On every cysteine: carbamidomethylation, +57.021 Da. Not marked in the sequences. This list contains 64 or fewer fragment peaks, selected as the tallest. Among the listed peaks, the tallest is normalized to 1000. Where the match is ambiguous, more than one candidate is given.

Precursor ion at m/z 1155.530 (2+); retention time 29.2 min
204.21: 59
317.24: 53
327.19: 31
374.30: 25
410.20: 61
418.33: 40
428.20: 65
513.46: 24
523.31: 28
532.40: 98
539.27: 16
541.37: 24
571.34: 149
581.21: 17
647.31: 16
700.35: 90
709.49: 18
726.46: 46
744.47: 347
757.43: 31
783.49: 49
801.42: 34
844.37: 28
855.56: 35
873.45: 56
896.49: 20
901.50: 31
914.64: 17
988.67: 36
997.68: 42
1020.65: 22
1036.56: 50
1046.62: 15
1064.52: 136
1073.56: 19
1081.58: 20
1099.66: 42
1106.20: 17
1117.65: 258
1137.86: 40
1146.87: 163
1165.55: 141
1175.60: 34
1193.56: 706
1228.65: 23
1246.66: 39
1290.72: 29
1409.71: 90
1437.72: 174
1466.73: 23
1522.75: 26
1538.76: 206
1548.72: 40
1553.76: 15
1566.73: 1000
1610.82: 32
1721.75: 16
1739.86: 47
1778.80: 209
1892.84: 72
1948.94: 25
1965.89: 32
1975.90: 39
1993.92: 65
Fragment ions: 1566.73 = b14+ | 1193.56 = b11+ | 744.47 = y7+ | 1117.65 = y10+ | 1778.80 = b16+ | 1538.76 = a14+ | 1437.72 = b13+ | 1146.87 = precursor-H2O++ | 571.34 = b5+ | 1165.55 = a11+ | 1064.52 = b10+ | 532.40 = y5+ | 700.35 = b6+ | 1409.71 = y12+ | 1892.84 = b17+ | 428.20 = a4+ | 1993.92 = b18+ | 204.21 = y2+ | 317.24 = y3+ | 1036.56 = a10+ | 1739.86 = y16+ | 726.46 = y7-H2O+ | 1099.66 = y10-H2O+ | 997.68 = b18++ | 1548.72 = b14-H2O+ | 418.33 = y4+ | 1975.90 = b18-H2O+ | 1246.66 = y11+ | 855.56 = y8-H2O+ | 1175.60 = b11-H2O+ | 1610.82 = y15+ | 1965.89 = a18+ | 757.43 = b7+ | 901.50 = b9+ | 1290.72 = b12+ | 844.37 = b8+ | 1228.65 = y11-H2O+ | 1466.73 = y13+ | 1020.65 = y9+ | 1721.75 = y16-H2O+ | 647.31 = y6+ | 1553.76 = y14+
Ranking: {"VREADEGSGYEPFEPDNTIGK": "almost certain"}
Elemental formula: C99H148N26O38
Calculated monoisotopic mass: 2309.0448 Da
Bond coverage: 15 of 20
Neutral mass: 2309.045 Da
Residues the ladder does not order: V1-D5, G20-K21

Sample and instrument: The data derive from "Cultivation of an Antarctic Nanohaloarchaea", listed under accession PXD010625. Conditions of this sample: run type: fraction series; organism: Candidatus Nanohaloarchaeum antarcticus with Halorubrum lacusprofundi (enrichment co-culture); material: cells (whole cell protein extract); extract: SDS-PAGE gel slice, in-gel trypsin digest; fraction: gel slice 52-95 kDa. Proteins were proteolysed with trypsin. The instrument was Orbitrap Fusion Lumos. The fragment scans are low resolution (about ±0.5 m/z).